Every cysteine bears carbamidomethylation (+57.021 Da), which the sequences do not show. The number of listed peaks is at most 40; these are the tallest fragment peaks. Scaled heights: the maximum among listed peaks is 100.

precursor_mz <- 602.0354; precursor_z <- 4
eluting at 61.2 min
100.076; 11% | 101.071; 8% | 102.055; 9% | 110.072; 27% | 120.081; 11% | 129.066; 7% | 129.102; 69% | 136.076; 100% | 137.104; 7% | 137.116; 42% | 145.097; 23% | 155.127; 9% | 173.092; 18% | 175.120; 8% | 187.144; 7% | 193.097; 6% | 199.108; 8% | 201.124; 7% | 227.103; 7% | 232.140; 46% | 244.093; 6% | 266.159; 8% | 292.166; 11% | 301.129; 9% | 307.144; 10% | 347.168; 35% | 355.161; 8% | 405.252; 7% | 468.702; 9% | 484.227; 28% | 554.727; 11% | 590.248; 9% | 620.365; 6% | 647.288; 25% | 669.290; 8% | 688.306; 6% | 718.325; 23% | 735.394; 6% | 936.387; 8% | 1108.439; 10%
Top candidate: YKLKVEGYSGTAGDSMAYHN[Deamidated]GR - almost certain, 99%
Elemental formula: C104H157N29O35S
Calculated mass: 2404.1118 Da
Share of listed intensity explained: 66%
Protein: Tenascin (TNC, P24821)
Residues: 2099-2120
Protein's organism: Homo sapiens
Stretches of unproven order: Y1-K2, K4-S9, G10-T11, G13-D14, S15-M16
Peak identities: internal AG-CO 101.071 | immonium E 102.055 | immonium H 110.072 | internal AG 129.066 | immonium Y 136.076 | internal TA-CO 145.097 | internal TA 173.092 | y1+ 175.120 | y2+ 232.140 | internal AGD 244.093 | b2+ 292.166 | internal YH 301.129 | y3+ 347.168 | b3+ 405.252 | y8++ 468.702 | y4+ 484.227 | y10++ 554.727 | y11++ 590.248 | y5+ 647.288 | y13++ 669.290 | y6+ 718.325 | y8+ 936.387 | y10+ 1108.439

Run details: The sample comes from Homo sapiens. Proteins were proteolysed with trypsin. Fragmentation mode: HCD.